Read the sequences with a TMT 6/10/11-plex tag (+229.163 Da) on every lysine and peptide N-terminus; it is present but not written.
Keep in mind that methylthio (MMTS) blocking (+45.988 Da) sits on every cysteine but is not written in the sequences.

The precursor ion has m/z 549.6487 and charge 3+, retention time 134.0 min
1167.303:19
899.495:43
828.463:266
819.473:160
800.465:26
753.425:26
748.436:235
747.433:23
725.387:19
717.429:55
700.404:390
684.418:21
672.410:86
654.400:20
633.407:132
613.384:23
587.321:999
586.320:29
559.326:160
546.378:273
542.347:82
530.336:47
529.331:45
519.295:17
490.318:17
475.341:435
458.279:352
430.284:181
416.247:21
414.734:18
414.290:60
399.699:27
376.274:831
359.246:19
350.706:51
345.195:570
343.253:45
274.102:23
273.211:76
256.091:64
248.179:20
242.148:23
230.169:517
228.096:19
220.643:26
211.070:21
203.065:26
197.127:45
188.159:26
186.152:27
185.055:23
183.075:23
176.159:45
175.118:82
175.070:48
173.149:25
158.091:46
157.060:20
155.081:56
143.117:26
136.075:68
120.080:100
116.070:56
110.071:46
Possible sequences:
1. DLELQADSAVK: 0.99
PTMs: only the fixed ones | Elemental formula: C66[13C]8H125N15[15N]2O24 | Calculated monoisotopic mass: 1645.9292 Da | Mass error: -3.0 ppm | Bond coverage: 10 of 10
Labelled peaks: {"b3": 587.321, "y1": 376.274, "b1": 345.195, "cleaved tag": 230.169, "y2": 475.341, "b4": 700.404, "b2": 458.279, "y3": 546.378, "b5": 828.463, "y5": 748.436, "a2": 430.284, "y6": 819.473, "a3": 559.326, "y4": 633.407, "a4": 672.410, "internal ADS-H2O": 256.091, "internal DS-CO": 175.070, "b6": 899.495, "y9-H2O²⁺": 586.320, "a5": 800.465, "internal DS": 203.065, "internal DS-H2O": 185.055, "internal ADS": 274.102, "internal LQ": 242.148, "y1-NH3": 359.246}

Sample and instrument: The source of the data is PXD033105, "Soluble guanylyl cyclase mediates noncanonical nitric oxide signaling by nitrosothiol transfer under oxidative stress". The study covers Mus musculus and Rattus norvegicus. Protein cleavage by trypsin. Analysis was carried out on Q Exactive HF.